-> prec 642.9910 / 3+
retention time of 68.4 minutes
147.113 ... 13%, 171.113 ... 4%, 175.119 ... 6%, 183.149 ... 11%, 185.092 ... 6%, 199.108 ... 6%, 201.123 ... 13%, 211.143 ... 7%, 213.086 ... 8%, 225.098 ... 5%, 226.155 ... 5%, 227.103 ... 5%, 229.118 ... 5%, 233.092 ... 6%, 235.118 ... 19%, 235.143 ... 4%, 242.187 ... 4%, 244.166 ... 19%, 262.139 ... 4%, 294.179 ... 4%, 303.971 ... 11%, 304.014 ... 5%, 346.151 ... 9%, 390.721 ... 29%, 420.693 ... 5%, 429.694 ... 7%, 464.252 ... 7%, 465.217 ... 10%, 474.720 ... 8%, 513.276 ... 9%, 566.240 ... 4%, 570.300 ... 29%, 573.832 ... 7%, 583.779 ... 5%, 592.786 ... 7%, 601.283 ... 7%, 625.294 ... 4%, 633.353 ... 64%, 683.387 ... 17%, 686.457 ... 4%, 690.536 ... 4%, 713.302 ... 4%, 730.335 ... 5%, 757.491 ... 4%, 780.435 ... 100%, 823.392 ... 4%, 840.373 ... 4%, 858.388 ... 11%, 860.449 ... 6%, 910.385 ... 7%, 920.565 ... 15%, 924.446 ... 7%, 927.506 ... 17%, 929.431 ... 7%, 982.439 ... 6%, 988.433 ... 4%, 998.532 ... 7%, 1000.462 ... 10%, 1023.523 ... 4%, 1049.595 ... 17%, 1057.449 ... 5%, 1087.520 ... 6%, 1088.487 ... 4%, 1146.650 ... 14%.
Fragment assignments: {"175.119": "y1 +R", "513.276": "y5", "570.300": "y6 +G", "683.387": "y7 +L", "780.435": "y8 +P", "390.721": "y8++", "927.506": "y9 +F", "464.252": "y9++", "998.532": "y10 +A", "601.283": "b5", "730.335": "b6 +E", "858.388": "b7 +Q", "929.431": "b8 +A", "1000.462": "b9 +A", "713.302": "b6-NH3", "840.373": "b7-H2O", "982.439": "b9-H2O", "171.113": "int LG", "183.149": "int PL-CO", "185.092": "int PS", "211.143": "int PL"}
Best hit: QLETEEQAAFPLGGPSPR (99%)
Chemical formula: C84H131N23O29; Cleavages seen: 10 of 17; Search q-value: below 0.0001; Taxon: Bos taurus; Observed mass: 1925.951 Da; Residues the ladder does not order: Q1-E5, G14-P17

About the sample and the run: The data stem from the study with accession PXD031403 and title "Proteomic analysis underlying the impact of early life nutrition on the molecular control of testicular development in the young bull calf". The sample analysed here came from Bos taurus. The sample: material: testes parenchyma. Digestion protease: trypsin. Spectra were acquired by HCD fragmentation; the instrument was Q Exactive.